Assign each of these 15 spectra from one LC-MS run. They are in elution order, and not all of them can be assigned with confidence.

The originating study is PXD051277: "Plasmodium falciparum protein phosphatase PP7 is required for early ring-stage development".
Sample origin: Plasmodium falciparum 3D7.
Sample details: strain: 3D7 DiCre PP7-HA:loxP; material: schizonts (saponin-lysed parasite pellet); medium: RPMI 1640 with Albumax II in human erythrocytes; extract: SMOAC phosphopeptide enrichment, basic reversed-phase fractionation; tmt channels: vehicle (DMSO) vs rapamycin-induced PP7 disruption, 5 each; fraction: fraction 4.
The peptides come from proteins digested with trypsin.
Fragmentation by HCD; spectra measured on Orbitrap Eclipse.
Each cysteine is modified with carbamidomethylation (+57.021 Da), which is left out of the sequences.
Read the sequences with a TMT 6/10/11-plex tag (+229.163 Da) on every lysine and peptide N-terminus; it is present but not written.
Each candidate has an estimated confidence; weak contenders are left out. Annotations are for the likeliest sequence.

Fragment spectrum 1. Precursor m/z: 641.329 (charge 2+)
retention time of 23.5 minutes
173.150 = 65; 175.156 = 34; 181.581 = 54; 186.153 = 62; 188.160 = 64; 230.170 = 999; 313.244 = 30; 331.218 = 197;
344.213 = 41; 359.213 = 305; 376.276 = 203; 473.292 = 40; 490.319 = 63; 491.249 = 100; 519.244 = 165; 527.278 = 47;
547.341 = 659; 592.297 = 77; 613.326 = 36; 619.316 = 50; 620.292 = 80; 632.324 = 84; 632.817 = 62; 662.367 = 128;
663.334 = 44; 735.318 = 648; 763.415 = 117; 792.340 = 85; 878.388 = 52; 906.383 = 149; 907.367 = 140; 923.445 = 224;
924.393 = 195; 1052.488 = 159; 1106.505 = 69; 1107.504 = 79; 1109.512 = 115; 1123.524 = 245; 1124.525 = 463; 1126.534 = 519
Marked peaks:
| m/z | ion |
|---|---|
| 376.276 | y_1 +K |
| 490.319 | y_2 +N |
| 547.341 | y_3 +G |
| 662.367 | y_4 +D |
| 763.415 | y_5 +T |
| 923.445 | y_6 +C |
| 359.213 | b_1 +E |
| 519.244 | b_2 +C |
| 620.292 | b_3 +T |
| 735.318 | b_4 +D |
| 792.340 | b_5 +G |
| 906.383 | b_6 +N |
| 473.292 | y_2-NH3 |
| 331.218 | a_1 |
| 491.249 | a_2 |
| 592.297 | a_3 |
| 878.388 | a_6 |
| 632.324 | prec-H2O++ |
| 632.817 | prec-NH3++ |
| 230.170 | tag ion |
Candidates, best first:
1) ECTDGNK (99%)

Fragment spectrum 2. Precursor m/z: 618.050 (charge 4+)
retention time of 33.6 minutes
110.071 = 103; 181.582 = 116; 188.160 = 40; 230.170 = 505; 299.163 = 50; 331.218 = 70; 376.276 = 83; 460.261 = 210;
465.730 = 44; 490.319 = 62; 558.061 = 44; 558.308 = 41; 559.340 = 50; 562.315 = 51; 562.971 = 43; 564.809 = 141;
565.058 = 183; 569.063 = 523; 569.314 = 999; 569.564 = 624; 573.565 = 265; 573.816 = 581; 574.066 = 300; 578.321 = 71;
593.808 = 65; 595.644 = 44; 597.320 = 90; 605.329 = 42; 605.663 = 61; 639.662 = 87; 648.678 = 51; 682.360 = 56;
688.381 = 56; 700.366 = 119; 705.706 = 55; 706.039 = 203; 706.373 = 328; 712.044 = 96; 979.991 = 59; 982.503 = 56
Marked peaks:
| m/z | ion |
|---|---|
| 376.276 | y_1 +K |
| 490.319 | y_2 +N |
| 331.218 | b_1 +T |
| 460.261 | b_2 +E |
| 597.320 | b_3 +H |
| 299.163 | b_3++ |
| 559.340 | y_3-H3PO4 |
| 688.381 | y_4-H3PO4 |
| 110.071 | Imm-H |
| 230.170 | tag ion |
Candidates, best first:
1) TEHES[Phospho]YNRKES[Phospho]NK (60%)
2) TEHESY[Phospho]NRKES[Phospho]NK (35%)
3) TEHES[Phospho]Y[Phospho]NRKESNK (5%)
These differ only in where the modification sits.

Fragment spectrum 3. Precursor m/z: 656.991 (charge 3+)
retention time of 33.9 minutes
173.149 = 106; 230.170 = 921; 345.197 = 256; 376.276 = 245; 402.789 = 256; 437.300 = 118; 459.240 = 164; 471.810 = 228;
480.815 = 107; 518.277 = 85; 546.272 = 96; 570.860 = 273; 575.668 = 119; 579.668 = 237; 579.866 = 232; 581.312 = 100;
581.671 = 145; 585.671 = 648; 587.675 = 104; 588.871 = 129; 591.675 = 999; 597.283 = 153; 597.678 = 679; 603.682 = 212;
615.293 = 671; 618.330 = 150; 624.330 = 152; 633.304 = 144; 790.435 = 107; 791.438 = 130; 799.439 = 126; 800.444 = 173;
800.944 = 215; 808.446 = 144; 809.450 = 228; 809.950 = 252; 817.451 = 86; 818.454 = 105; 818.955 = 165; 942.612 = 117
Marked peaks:
| m/z | ion |
|---|---|
| 376.276 | y_1 +K |
| 402.789 | y_3++ +AK |
| 345.197 | b_1 +D |
| 459.240 | b_3 +GG |
| 546.272 | b_4 +S |
| 437.300 | y_4-H3PO4++ |
| 480.815 | y_5-H3PO4++ |
| 579.866 | y_7-H3PO4++ |
| 615.293 | b_5-H3PO4 |
| 518.277 | a_4 |
| 624.330 | prec-H3PO4+++ |
| 230.170 | tag ion |
Candidates, best first:
1) DGGSS[Phospho]PTSS[Phospho]AKK (80%)
2) DGGSSPT[Phospho]SS[Phospho]AKK (10%)
3) DGGSS[Phospho]PTS[Phospho]SAKK (5%)
These differ only in where the modification sits.

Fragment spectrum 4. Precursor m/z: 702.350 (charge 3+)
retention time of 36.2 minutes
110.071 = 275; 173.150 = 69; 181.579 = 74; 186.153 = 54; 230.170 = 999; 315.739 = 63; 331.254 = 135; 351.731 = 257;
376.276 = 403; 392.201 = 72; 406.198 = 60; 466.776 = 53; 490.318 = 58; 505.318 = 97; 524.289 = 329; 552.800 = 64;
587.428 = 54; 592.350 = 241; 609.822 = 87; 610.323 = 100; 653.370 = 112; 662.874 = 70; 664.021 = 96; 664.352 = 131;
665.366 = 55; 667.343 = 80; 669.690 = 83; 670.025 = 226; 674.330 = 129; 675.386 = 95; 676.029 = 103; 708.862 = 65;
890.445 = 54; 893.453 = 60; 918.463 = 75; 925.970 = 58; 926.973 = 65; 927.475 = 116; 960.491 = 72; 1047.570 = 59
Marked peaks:
| m/z | ion |
|---|---|
| 376.276 | y_1 +K |
| 505.318 | y_2 +E |
| 592.350 | y_3 +S |
| 587.428 | b_1 +K |
| 351.731 | b_2++ +D |
| 466.776 | b_4++ +TE |
| 1047.570 | b_5 +D |
| 524.289 | b_5++ |
| 552.800 | b_6++ +G |
| 609.822 | b_7++ +N |
| 675.386 | y_4-H3PO4 |
| 960.491 | y_7-H3PO4 |
| 669.690 | prec-H3PO4+++ |
| 230.170 | tag ion |
| 610.323 | b_7++ isotope |
Candidates, best first:
1) KDTEDGNNT[Phospho]SEK (95%)

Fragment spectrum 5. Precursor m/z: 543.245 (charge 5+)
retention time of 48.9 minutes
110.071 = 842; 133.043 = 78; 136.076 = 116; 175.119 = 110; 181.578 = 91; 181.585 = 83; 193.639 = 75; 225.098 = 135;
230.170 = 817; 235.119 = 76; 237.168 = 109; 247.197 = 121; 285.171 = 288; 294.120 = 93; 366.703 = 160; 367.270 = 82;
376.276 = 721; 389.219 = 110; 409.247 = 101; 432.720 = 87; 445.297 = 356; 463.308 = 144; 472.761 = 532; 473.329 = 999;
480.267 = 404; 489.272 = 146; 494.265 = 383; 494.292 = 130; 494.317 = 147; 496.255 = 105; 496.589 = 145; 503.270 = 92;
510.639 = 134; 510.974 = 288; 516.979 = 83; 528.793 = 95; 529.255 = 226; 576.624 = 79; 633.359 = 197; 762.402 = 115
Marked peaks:
| m/z | ion |
|---|---|
| 376.276 | y_1 +K |
| 473.329 | y_2 +P |
| 237.168 | y_2++ |
| 633.359 | y_3 +C |
| 762.402 | y_4 +E |
| 193.639 | b_1++ +R |
| 529.255 | b_6++ |
| 285.171 | b_3-H3PO4++ |
| 366.703 | b_4-H3PO4++ |
| 480.267 | b_6-H3PO4++ |
| 528.793 | b_7-H3PO4++ |
| 225.098 | internal HS |
| 235.119 | internal PH |
| 110.071 | Imm-H |
| 133.043 | Imm-C(cam) |
| 136.076 | Imm-Y |
| 230.170 | tag ion |
Candidates, best first:
1) RNS[Phospho]YINPHS[Phospho]HSMHECPK (60%)
2) RNS[Phospho]YINPHSHS[Phospho]MHECPK (40%)
These differ only in where the modification sits.

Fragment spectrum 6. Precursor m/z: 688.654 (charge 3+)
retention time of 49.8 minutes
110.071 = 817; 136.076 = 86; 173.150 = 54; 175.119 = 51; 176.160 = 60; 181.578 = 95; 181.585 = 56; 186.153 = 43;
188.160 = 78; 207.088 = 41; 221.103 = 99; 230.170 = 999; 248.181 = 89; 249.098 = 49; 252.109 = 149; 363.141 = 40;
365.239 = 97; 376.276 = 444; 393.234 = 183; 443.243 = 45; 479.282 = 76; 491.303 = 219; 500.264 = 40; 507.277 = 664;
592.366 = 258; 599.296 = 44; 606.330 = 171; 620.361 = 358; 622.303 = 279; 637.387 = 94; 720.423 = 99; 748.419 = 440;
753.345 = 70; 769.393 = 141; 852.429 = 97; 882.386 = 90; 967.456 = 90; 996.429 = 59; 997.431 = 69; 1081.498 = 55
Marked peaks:
| m/z | ion |
|---|---|
| 376.276 | y_1 +K |
| 491.303 | y_2 +D |
| 606.330 | y_3 +D |
| 769.393 | y_4 +Y |
| 393.234 | b_1 +Y |
| 507.277 | b_2 +N |
| 620.361 | b_3 +I |
| 748.419 | b_4 +Q |
| 443.243 | b_5++ +H |
| 500.264 | b_6++ +N |
| 852.429 | y_5-H3PO4 |
| 967.456 | y_6-H3PO4 |
| 1081.498 | y_7-H3PO4 |
| 599.296 | b_8-H3PO4++ |
| 365.239 | a_1 |
| 479.282 | a_2 |
| 592.366 | a_3 |
| 720.423 | a_4 |
| 252.109 | internal HN |
| 110.071 | Imm-H |
| 136.076 | Imm-Y |
| 230.170 | tag ion |
Candidates, best first:
1) YNIQHNDT[Phospho]YDDK (99%)

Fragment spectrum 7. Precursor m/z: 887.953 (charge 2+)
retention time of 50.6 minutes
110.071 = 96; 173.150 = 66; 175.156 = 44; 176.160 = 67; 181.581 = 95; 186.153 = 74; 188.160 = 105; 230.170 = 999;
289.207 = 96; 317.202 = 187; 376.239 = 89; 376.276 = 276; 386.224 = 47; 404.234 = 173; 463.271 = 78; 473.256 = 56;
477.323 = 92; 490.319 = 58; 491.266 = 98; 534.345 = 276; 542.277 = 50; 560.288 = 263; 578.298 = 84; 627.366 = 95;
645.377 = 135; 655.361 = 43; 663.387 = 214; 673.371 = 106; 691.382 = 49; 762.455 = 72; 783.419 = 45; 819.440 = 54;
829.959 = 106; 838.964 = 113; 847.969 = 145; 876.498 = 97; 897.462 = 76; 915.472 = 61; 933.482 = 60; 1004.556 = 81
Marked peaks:
| m/z | ion |
|---|---|
| 376.276 | y_1 +K |
| 477.323 | y_2 +T |
| 534.345 | y_3 +G |
| 663.387 | y_4 +E |
| 762.455 | y_5 +V |
| 876.498 | y_6 +N |
| 1004.556 | y_7 +Q |
| 317.202 | b_1 +S |
| 404.234 | b_2 +S |
| 491.266 | b_3 +S |
| 645.377 | y_4-H2O |
| 386.224 | b_2-H2O |
| 473.256 | b_3-H2O |
| 560.288 | b_4-H3PO4 |
| 673.371 | b_5-H3PO4 |
| 915.472 | b_7-H3PO4 |
| 289.207 | a_1 |
| 376.239 | a_2 |
| 463.271 | a_3 |
| 838.964 | prec-H3PO4++ |
| 230.170 | tag ion |
Candidates, best first:
1) SSSS[Phospho]IQNVEGTK (95%)

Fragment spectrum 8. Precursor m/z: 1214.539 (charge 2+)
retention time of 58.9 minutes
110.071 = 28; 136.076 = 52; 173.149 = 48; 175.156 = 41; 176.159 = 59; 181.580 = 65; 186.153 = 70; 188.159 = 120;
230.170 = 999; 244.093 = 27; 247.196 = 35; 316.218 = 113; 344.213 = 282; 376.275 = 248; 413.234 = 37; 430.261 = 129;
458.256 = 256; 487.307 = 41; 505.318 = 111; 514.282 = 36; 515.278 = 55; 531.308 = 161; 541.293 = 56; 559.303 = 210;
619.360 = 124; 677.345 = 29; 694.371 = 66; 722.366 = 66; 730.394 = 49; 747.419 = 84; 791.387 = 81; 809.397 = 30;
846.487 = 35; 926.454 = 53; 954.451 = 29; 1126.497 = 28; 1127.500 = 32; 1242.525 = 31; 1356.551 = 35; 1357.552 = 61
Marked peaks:
| m/z | ion |
|---|---|
| 376.275 | y_1 +K |
| 505.318 | y_2 +E |
| 619.360 | y_3 +N |
| 747.419 | y_4 +Q |
| 846.487 | y_5 +V |
| 344.213 | b_1 +N |
| 458.256 | b_2 +N |
| 559.303 | b_3 +T |
| 722.366 | b_4 +Y |
| 487.307 | y_2-H2O |
| 730.394 | y_4-NH3 |
| 541.293 | b_3-H2O |
| 791.387 | b_5-H3PO4 |
| 954.451 | b_6-H3PO4 |
| 1126.497 | b_8-H3PO4 |
| 1356.551 | b_10-H3PO4 |
| 316.218 | a_1 |
| 430.261 | a_2 |
| 531.308 | a_3 |
| 694.371 | a_4 |
| 244.093 | internal DQ |
| 136.076 | Imm-Y |
| 230.170 | tag ion |
| 1127.500 | b_8-H3PO4 isotope |
Candidates, best first:
1) NNTYS[Phospho]YGDDDQVQNEK (99%)

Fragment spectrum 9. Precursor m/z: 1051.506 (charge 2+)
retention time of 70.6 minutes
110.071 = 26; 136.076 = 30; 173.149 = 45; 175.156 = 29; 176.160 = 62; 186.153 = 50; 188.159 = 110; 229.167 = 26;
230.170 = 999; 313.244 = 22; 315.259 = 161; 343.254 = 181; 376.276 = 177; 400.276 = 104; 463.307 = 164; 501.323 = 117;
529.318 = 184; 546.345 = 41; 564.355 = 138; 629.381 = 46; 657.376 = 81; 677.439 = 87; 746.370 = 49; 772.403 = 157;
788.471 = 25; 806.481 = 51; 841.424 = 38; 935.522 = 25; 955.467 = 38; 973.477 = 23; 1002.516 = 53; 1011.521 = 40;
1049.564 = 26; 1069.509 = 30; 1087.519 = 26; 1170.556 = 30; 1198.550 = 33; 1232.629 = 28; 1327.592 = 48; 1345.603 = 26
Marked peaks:
| m/z | ion |
|---|---|
| 376.276 | y_1 +K |
| 463.307 | y_2 +S |
| 564.355 | y_3 +T |
| 677.439 | y_4 +L |
| 806.481 | y_5 +E |
| 935.522 | y_6 +E |
| 1049.564 | y_7 +N |
| 343.254 | b_1 +L |
| 400.276 | b_2 +G |
| 529.318 | b_3 +E |
| 657.376 | b_4 +Q |
| 772.403 | b_5 +D |
| 546.345 | y_3-H2O |
| 788.471 | y_5-H2O |
| 1232.629 | y_9-H3PO4 |
| 841.424 | b_6-H3PO4 |
| 955.467 | b_7-H3PO4 |
| 1069.509 | b_8-H3PO4 |
| 1198.550 | b_9-H3PO4 |
| 1327.592 | b_10-H3PO4 |
| 315.259 | a_1 |
| 501.323 | a_3 |
| 629.381 | a_4 |
| 1002.516 | prec-H3PO4++ |
| 230.170 | tag ion |
Candidates, best first:
1) LGEQDS[Phospho]NNEELTSK (99%)

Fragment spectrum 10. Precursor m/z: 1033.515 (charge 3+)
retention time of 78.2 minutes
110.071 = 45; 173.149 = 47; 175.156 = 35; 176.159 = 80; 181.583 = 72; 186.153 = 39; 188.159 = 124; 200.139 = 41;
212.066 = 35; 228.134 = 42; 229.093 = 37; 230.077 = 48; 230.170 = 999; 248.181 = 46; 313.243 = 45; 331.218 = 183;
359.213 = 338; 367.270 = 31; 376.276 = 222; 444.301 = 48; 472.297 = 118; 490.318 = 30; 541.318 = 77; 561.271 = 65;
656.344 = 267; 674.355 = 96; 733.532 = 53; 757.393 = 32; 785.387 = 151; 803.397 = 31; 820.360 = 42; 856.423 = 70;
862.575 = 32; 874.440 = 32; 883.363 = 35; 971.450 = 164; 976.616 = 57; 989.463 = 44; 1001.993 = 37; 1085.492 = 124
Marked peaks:
| m/z | ion |
|---|---|
| 376.276 | y_1 +K |
| 733.532 | y_2 +K |
| 367.270 | y_2++ |
| 862.575 | y_3 +E |
| 976.616 | y_4 +N |
| 359.213 | b_1 +E |
| 472.297 | b_2 +L |
| 883.363 | b_5 +S[Phospho]DE |
| 541.318 | b_3-H3PO4 |
| 656.344 | b_4-H3PO4 |
| 785.387 | b_5-H3PO4 |
| 856.423 | b_6-H3PO4 |
| 971.450 | b_7-H3PO4 |
| 1085.492 | b_8-H3PO4 |
| 331.218 | a_1 |
| 444.301 | a_2 |
| 200.139 | internal NL-CO |
| 228.134 | internal NL |
| 229.093 | internal NN |
| 230.077 | internal DN |
| 230.170 | tag ion |
Candidates, best first:
1) ELS[Phospho]DEADNLNNIENNQNEKK (99%)

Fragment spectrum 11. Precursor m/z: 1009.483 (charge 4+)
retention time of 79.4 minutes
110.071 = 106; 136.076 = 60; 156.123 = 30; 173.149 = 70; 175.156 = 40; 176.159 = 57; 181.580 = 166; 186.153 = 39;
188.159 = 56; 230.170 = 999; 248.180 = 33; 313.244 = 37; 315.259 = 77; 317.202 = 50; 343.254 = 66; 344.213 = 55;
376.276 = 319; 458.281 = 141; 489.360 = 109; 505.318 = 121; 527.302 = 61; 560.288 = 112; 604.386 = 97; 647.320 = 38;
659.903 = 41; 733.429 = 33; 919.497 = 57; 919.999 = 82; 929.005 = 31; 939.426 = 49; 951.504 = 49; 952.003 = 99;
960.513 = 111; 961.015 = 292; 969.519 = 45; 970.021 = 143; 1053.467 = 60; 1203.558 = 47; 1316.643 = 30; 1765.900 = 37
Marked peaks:
| m/z | ion |
|---|---|
| 376.276 | y_1 +K |
| 489.360 | y_2 +I |
| 604.386 | y_3 +D |
| 733.429 | y_4 +E |
| 659.903 | y_7++ +LKD |
| 317.202 | b_1 +S |
| 560.288 | b_3 +QD |
| 647.320 | b_4 +S |
| 939.426 | b_6 +YE |
| 1053.467 | b_7 +N |
| 110.071 | Imm-H |
| 136.076 | Imm-Y |
| 230.170 | tag ion |
Candidates, best first:
1) SQDSYENHTYDKS[Phospho]NNS[Phospho]IDLKDEDIK (20%)
2) SQDSYENHT[Phospho]YDKSNNS[Phospho]IDLKDEDIK (15%)
3) SQDSYENHT[Phospho]YDKS[Phospho]NNSIDLKDEDIK (15%)
4) SQDSYENHTY[Phospho]DKS[Phospho]NNSIDLKDEDIK (15%)
5) something unlisted (35%)
These differ only in where the modification sits.

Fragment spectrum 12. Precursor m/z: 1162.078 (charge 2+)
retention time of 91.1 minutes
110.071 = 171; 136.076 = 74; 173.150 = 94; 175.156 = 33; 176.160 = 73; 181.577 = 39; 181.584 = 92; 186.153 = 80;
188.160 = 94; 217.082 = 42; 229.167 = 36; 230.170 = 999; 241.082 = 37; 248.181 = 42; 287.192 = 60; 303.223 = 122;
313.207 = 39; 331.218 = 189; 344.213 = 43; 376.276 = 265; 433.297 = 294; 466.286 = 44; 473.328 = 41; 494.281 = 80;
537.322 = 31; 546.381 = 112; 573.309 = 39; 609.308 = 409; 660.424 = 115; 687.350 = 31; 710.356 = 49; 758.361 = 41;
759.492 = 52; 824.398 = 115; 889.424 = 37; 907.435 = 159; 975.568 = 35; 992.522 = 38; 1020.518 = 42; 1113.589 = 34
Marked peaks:
| m/z | ion |
|---|---|
| 376.276 | y_1 +K |
| 433.297 | y_2 +G |
| 546.381 | y_3 +I |
| 660.424 | y_4 +N |
| 759.492 | y_5 +V |
| 975.568 | y_7 +SE |
| 331.218 | b_1 +T |
| 494.281 | b_2 +Y |
| 609.308 | b_3 +D |
| 710.356 | b_4 +T |
| 824.398 | b_5 +N |
| 907.435 | b_6-H3PO4 |
| 1020.518 | b_7-H3PO4 |
| 303.223 | a_1 |
| 466.286 | a_2 |
| 217.082 | internal DT |
| 136.076 | Imm-Y |
| 230.170 | tag ion |
Candidates, best first:
1) TYDTNT[Phospho]ITESEVNIGK (80%)
2) TYDTNTIT[Phospho]ESEVNIGK (15%)
These differ only in where the modification sits.

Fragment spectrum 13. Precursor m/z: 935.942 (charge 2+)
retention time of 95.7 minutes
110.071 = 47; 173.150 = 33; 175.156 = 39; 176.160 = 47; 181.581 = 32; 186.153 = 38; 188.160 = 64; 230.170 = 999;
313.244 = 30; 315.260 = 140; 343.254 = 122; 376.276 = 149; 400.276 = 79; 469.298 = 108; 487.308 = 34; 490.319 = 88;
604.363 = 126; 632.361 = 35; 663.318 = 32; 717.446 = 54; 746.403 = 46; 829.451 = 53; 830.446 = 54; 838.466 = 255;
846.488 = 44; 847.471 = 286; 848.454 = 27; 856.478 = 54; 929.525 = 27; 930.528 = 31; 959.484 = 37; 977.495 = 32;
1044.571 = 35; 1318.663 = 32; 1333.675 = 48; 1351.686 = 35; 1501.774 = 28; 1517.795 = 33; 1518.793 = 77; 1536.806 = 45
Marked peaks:
| m/z | ion |
|---|---|
| 376.276 | y_1 +K |
| 490.319 | y_2 +N |
| 604.363 | y_3 +N |
| 717.446 | y_4 +L |
| 846.488 | y_5 +E |
| 343.254 | b_1 +I |
| 400.276 | b_2 +G |
| 929.525 | y_6-H3PO4 |
| 469.298 | b_3-H3PO4 |
| 632.361 | b_4-H3PO4 |
| 746.403 | b_5-H3PO4 |
| 315.260 | a_1 |
| 230.170 | tag ion |
| 930.528 | y_6-H3PO4 isotope |
Candidates, best first:
1) IGS[Phospho]YNT[Phospho]ELNNK (99%)

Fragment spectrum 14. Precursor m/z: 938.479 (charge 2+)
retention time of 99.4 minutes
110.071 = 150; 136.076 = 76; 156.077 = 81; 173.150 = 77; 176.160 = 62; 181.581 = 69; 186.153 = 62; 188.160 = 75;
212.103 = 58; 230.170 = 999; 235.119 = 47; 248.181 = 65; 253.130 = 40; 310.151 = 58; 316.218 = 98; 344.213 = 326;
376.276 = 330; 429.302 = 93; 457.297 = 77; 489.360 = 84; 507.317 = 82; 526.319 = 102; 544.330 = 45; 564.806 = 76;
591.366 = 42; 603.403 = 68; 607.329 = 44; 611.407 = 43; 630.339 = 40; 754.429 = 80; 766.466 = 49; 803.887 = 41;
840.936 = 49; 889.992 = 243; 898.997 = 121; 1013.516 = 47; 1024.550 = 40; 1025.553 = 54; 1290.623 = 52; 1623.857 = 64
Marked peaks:
| m/z | ion |
|---|---|
| 376.276 | y_1 +K |
| 489.360 | y_2 +L |
| 603.403 | y_3 +N |
| 766.466 | y_4 +Y |
| 1024.550 | y_6 +EE |
| 344.213 | b_1 +N |
| 457.297 | b_2 +I |
| 526.319 | b_3-H3PO4 |
| 754.429 | b_5-H3PO4 |
| 316.218 | a_1 |
| 429.302 | a_2 |
| 136.076 | Imm-Y |
| 230.170 | tag ion |
Candidates, best first:
1) NIS[Phospho]IDEEYNLK (99%)

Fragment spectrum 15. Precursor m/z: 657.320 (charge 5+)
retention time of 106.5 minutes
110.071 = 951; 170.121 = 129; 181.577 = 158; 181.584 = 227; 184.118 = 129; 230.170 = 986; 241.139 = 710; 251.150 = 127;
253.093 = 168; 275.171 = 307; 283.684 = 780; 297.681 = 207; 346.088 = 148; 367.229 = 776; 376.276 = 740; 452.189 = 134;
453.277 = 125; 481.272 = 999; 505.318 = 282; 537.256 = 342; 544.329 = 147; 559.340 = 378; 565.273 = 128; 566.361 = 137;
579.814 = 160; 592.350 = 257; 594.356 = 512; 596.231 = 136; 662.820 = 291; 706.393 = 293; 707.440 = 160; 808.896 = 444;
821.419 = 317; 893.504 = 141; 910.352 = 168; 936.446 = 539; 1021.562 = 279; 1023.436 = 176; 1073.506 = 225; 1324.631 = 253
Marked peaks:
| m/z | ion |
|---|---|
| 376.276 | y_1 +K |
| 505.318 | y_2 +E |
| 592.350 | y_3 +S |
| 706.393 | y_4 +N |
| 821.419 | y_5 +D |
| 936.446 | y_6 +D |
| 1073.506 | y_7 +H |
| 537.256 | y_7++ |
| 367.229 | b_1 +H |
| 184.118 | b_1++ |
| 481.272 | b_2 +N |
| 241.139 | b_2++ |
| 594.356 | b_3 +I |
| 297.681 | b_3++ |
| 707.440 | b_4 +I |
| 893.504 | b_6 +GE |
| 1021.562 | b_7 +Q |
| 579.814 | b_8++ +H |
| 808.896 | b_12++ |
| 453.277 | a_2 |
| 566.361 | a_3 |
| 251.150 | internal HL |
| 253.093 | internal HD |
| 346.088 | internal DDD |
| 452.189 | internal GEQH |
| 110.071 | Imm-H |
| 230.170 | tag ion |
Candidates, best first:
1) HNIIGEQHLDDDLLS[Phospho]SIHDDNSEK (60%)
2) HNIIGEQHLDDDLLSS[Phospho]IHDDNSEK (35%)
These differ only in where the modification sits.